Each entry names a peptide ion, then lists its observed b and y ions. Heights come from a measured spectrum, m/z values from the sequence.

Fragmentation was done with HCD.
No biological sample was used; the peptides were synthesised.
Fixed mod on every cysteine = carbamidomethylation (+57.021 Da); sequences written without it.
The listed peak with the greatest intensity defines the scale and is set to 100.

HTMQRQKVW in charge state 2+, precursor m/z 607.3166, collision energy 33
205.097	21	y(1)
239.114	78	b(2)
304.166	16	y(2)
455.737	76	b(7)^2
505.272	100	b(8)^2
538.787	16	y(8)^2
716.420	16	y(5)
844.479	21	y(6)
910.468	21	b(7)
975.519	97	y(7)
1076.567	98	y(8)

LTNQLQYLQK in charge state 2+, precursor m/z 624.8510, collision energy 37
147.113	51	y(1)
215.139	45	b(2)
275.171	61	y(2)
329.182	8	b(3)
388.255	66	y(3)
457.241	25	b(4)
551.319	100	y(4)
570.325	6	b(5)
679.377	61	y(5)
792.461	76	y(6)
861.446	5	b(7)
920.520	23	y(7)
1034.563	34	y(8)
1135.611	14	y(9)

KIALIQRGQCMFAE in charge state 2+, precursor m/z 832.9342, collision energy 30
148.060	26	y(1)
242.186	26	b(2)
313.223	19	b(3)
366.166	12	y(3)
426.307	25	b(4)
497.206	4	y(4)
504.819	5	b(9)^2
584.835	54	b(10)^2
650.355	86	b(11)^2
657.237	7	y(5)
667.450	5	b(6)
723.889	100	b(12)^2
759.408	93	b(13)^2
823.551	18	b(7)
880.573	7	b(8)
998.418	19	y(8)
1008.631	23	b(9)
1126.477	56	y(9)
1168.662	11	b(10)
1239.561	47	y(10)
1299.702	18	b(11)
1352.645	23	y(11)
1423.682	60	y(12)
1446.771	5	b(12)
1536.766	11	y(13)

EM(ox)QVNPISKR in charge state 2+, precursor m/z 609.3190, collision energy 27
175.119	12	y(1)
277.085	25	b(2)
390.246	25	y(3)
405.144	12	b(3)
471.280	25	y(8)^2
544.798	25	y(9)^2
714.426	100	y(6)
813.494	38	y(7)
941.553	50	y(8)

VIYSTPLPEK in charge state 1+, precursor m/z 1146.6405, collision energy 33
147.113	6	y(1)
213.160	16	b(2)
276.155	3	y(2)
373.208	100	y(3)
376.223	10	b(3)
463.255	4	b(4)
486.292	6	y(4)
564.303	3	b(5)
583.345	62	y(5)
661.356	3	b(6)
684.393	9	y(6)
771.425	7	y(7)
774.440	3	b(7)
934.488	9	y(8)

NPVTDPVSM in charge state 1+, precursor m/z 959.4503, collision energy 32
212.103	47	b(2)
237.090	20	y(2)
311.171	100	b(3)
412.219	30	b(4)
433.212	66	y(4)
527.246	45	b(5)
845.407	15	y(8)